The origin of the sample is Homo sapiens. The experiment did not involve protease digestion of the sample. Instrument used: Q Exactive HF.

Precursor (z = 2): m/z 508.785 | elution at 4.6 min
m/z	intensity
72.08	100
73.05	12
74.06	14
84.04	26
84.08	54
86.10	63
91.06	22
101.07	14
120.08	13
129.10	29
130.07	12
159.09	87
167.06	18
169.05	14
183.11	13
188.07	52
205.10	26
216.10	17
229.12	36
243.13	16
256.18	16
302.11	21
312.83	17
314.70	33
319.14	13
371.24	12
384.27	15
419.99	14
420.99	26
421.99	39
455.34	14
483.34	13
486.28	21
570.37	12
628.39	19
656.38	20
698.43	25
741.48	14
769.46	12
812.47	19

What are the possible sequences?
RVKVSQNW, probability 99%

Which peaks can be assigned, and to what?
72.08 is imm V, 84.04 is imm Q-17, 84.08 is imm K-17, 101.07 is imm Q, 159.09 is imm W, 205.10 is y1, 256.18 is b2, 302.11 is y2-17, 319.14 is y2, 384.27 is b3, 455.34 is a4, 483.34 is b4, 570.37 is b5, 698.43 is b6, 812.47 is b7

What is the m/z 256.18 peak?
The ion b2 gives the peak at m/z 256.18; it corresponds to the first 2 residues (RV), charge 1+.

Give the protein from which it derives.
F-box/WD repeat-containing protein 4 (FBXW4, P57775), residues 96 to 103.

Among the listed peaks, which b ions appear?
b2, b3, b4, b5, b6 and b7.

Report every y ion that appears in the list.
y1 and y2.